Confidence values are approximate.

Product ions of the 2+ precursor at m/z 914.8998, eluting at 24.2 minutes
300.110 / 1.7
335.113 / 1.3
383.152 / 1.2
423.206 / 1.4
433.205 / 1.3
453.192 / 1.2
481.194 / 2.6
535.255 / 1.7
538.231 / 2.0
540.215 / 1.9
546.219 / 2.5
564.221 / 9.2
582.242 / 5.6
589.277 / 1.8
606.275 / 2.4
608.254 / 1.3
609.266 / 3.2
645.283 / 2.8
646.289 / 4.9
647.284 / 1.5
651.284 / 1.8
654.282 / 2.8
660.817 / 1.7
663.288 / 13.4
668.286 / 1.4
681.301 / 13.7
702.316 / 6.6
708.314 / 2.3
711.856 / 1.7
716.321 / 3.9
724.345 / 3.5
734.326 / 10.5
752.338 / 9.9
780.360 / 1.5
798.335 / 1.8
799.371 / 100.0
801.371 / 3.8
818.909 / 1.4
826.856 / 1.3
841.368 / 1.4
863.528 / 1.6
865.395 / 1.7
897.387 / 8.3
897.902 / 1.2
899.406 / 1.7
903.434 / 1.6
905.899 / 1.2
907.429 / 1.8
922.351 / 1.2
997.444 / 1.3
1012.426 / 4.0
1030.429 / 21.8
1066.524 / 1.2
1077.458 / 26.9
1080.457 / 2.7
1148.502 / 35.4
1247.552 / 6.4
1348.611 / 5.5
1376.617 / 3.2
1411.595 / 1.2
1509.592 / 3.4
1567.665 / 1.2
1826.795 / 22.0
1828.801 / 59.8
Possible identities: {"YSETTVAYDPPPMDSR": "90%"}
Molecular formula: C79H117N19O29S
Backbone bonds with an ion: 7 of 15
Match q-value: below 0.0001
Organism: Periconia digitata
Neutral mass: 1827.785 Da
Stretches of unproven order: Y1-T4, Y8-D9, P11-D14, S15-R16
Assigned peaks: 702.32 -> y6, 799.37 -> y7, 1077.46 -> y9, 1148.50 -> y10, 1247.55 -> y11, 1348.61 -> y12, 481.19 -> b4, 582.24 -> b5, 681.30 -> b6, 752.34 -> b7, 1030.43 -> b9, 1567.67 -> b14, 716.32 -> y13-H2O^2, 564.22 -> b5-H2O, 663.29 -> b6-H2O, 734.33 -> b7-H2O, 897.39 -> b8-H2O, 1012.43 -> b9-H2O, 453.19 -> a4, 724.35 -> a7, 905.90 -> parent-H2O^2, 1828.80 -> parent, 423.21 -> int. PPPM, 538.23 -> int. PPPMD

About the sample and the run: Sampled organism(s): Periconia digitata. Conditions of this sample: strain: Y3 (CNCM I-4278); material: mycelium. Proteins were subjected to digestion with trypsin. What were the spectra measured on? timsTOF Pro.